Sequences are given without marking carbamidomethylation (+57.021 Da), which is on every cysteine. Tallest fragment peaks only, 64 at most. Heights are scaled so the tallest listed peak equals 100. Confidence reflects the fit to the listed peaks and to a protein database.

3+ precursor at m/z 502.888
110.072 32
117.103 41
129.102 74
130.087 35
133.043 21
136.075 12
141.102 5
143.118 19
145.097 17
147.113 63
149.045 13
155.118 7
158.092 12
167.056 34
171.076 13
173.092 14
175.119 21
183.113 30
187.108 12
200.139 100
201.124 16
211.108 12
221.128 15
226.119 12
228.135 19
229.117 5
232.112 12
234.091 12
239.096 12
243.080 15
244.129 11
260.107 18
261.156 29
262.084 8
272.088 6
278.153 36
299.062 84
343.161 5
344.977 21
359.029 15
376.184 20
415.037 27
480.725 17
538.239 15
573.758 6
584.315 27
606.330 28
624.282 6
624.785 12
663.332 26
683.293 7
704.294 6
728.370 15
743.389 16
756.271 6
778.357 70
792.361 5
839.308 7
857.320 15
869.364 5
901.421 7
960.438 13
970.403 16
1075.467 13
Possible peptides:
  VCTADGCHGSAIMK - confident, 99%
Molecular formula: C59H99N19O21S3
Monoisotopic mass: 1505.6425 Da
Explained intensity: 31%
Cleavages seen: 9 of 13
Order not shown by the fragments: G6-C7, G9-I12
Fragment annotation:
y1: 147.11
y2: 278.15
y6: 606.33
y7: 743.39
y9: 960.44
y9++: 480.73
y10: 1075.47
y10++: 538.24
y11++: 573.76
y12++: 624.28
y13++: 704.29
b2: 260.11
y1-H2O: 129.10
y1-NH3: 130.09
a2: 232.11
immonium H: 110.07
immonium C(cam): 133.04

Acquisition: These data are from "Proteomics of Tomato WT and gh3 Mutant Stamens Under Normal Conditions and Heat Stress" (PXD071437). Origin (species): Solanum lycopersicum. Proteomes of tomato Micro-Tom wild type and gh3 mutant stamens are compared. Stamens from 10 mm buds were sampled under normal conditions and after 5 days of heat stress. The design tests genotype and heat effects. Recorded for this sample: strain: Micro-Tom; material: stamens from 10 mm floral buds. The proteins were cleaved with trypsin. Spectrometer: Q Exactive.